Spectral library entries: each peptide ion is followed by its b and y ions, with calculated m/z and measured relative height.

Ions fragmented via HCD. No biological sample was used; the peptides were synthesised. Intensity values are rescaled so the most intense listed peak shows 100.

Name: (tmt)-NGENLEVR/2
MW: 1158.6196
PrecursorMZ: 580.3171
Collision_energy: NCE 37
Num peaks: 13
175.119 73 y1
274.187 100 y2
344.213 13 b1
401.235 6 b2
516.314 5 y4
530.277 18 b3
630.357 12 y5
644.320 49 b4
757.404 32 b5
759.400 3 y6
816.421 13 y7
886.447 78 b6
985.515 17 b7

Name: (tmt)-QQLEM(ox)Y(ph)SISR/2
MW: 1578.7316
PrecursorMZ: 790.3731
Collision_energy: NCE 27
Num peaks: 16
175.119 63 y1
262.151 53 y2
358.229 100 b1
375.235 8 y3
462.267 9 y4
486.287 61 b2
599.371 44 b3
705.297 9 y5
728.414 70 b4
852.332 35 y6
875.449 14 b5
981.375 16 y7
1094.459 19 y8
1205.511 31 b7
1318.595 20 b8
1405.627 17 b9

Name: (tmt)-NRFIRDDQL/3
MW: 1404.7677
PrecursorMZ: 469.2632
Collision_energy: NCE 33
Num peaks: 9
132.102 25 y1
250.661 31 b2^2+
344.213 12 b1
380.737 12 b4^2+
458.788 6 b5^2+
516.301 31 b6^2+
573.815 100 b7^2+
637.844 6 b8^2+
906.468 12 y7

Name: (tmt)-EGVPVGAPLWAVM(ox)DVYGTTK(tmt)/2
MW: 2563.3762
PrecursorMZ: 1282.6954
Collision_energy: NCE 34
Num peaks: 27
359.213 12 b1
376.276 18 y1
416.234 19 b2
477.323 11 y2
515.303 100 b3
578.371 5 y3
612.355 5 b4
635.393 22 y4
711.424 19 b5
758.389 1 y11^2+
768.445 15 b6
798.456 17 y5
839.482 47 b7
863.458 4 y13^2+
897.524 20 y6
898.976 1 y14^2+
936.535 1 b8
1012.551 7 y7
1025.548 9 y17^2+
1049.619 6 b9
1159.587 6 y8
1235.699 6 b10
1258.655 4 y9
1306.736 5 b11
1329.692 6 y10
1405.804 3 b12
1725.908 4 y13

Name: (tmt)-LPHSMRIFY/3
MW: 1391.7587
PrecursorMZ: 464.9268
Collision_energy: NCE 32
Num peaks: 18
182.081 21 y1
289.187 20 b3^2+
329.150 4 y2
332.703 9 b4^2+
343.254 82 b1
440.307 37 b2
476.273 21 b6^2+
477.237 2 y7^2+
525.763 4 y8^2+
532.815 8 b7^2+
577.366 4 b3
598.335 6 y4
606.350 9 b8^2+
664.398 1 b4
729.375 21 y5
816.407 100 y6
953.466 9 y7
1050.519 2 y8

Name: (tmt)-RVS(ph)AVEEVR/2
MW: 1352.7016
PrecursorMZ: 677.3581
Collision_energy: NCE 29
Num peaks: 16
175.119 34 y1
274.187 100 y2
386.271 24 b1
403.230 16 y3
476.247 2 b6^2+
485.340 9 b2
532.273 9 y4
540.768 4 b7^2+
590.302 4 b8^2+
631.341 5 y5
702.378 21 y6
822.444 5 b5
869.376 4 y7
951.486 4 b6
1080.529 15 b7
1179.597 5 b8

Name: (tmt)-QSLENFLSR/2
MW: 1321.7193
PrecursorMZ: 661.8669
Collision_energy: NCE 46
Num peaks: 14
175.119 100 y1
262.151 23 y2
358.229 67 b1
375.235 10 y3
445.261 84 b2
522.303 12 y4
558.345 53 b3
636.346 28 y5
687.387 94 b4
765.389 7 y6
801.430 95 b5
878.473 6 y7
948.499 10 b6
965.505 12 y8

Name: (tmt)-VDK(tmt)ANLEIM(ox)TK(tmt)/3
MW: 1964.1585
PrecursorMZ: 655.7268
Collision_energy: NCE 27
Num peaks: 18
329.239 11 b1
376.276 18 y1
401.265 9 b3^2+
436.784 6 b4^2+
444.266 29 b2
477.323 18 y2
493.805 22 b5^2+
550.347 40 b6^2+
614.869 100 b7^2+
624.359 41 y3
671.411 77 b8^2+
737.443 22 y4
744.928 17 b9^2+
761.457 33 y9^2+
795.452 10 b10^2+
818.971 11 y10^2+
866.485 13 y5
979.570 8 y6

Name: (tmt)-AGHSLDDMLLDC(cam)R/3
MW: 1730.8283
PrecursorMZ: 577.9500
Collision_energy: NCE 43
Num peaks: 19
175.119 12 y1
248.147 59 b3^2+
291.664 41 b4^2+
301.207 11 b1
335.150 100 y2
348.206 3 b5^2+
358.229 49 b2
405.719 16 b6^2+
450.177 7 y3
463.232 47 b7^2+
495.288 29 b3
528.753 2 b8^2+
563.261 12 y4
582.320 12 b4
676.345 12 y5
807.385 12 y6
922.412 8 y7
925.458 7 b7
1037.439 7 y8

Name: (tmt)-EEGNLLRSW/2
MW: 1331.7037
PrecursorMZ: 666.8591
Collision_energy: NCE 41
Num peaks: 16
205.097 26 y1
292.129 9 y2
359.213 16 b1
448.230 6 y3
488.255 14 b2
521.298 9 b7^2+
545.277 17 b3
561.314 5 y4
564.814 4 b8^2+
659.320 100 b4
674.398 4 y5
772.404 54 b5
788.441 11 y6
845.463 20 y7
885.488 17 b6
974.505 20 y8

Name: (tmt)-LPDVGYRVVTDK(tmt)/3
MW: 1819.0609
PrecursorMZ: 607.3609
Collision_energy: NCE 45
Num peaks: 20
343.254 100 b1
376.276 90 y1
440.307 3 b2
473.798 3 y6^2+
491.303 23 y2
515.798 7 b7^2+
555.334 98 b3
583.840 4 y8^2+
592.350 52 y3
633.374 49 y9^2+
654.402 15 b4
690.888 2 y10^2+
691.419 45 y4
711.424 43 b5
722.904 6 b11^2+
739.414 16 y11^2+
790.487 23 y5
874.487 10 b6
1030.588 5 b7
1265.741 2 y9

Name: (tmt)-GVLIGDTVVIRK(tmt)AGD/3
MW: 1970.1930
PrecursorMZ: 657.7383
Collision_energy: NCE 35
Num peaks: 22
287.192 7 b1
386.260 13 b2
388.235 2 y5^2+
444.777 3 y6^2+
494.311 2 y7^2+
499.344 18 b3
543.845 5 y8^2+
594.369 100 y9^2+
612.428 11 b4
651.883 3 y10^2+
669.450 5 b5
676.927 3 b11^2+
680.393 8 y11^2+
736.935 10 y12^2+
784.477 43 b6
793.477 13 y13^2+
843.012 5 y14^2+
885.524 11 b7
984.593 7 b8
987.615 3 y7
1083.661 3 b9
1359.779 2 y11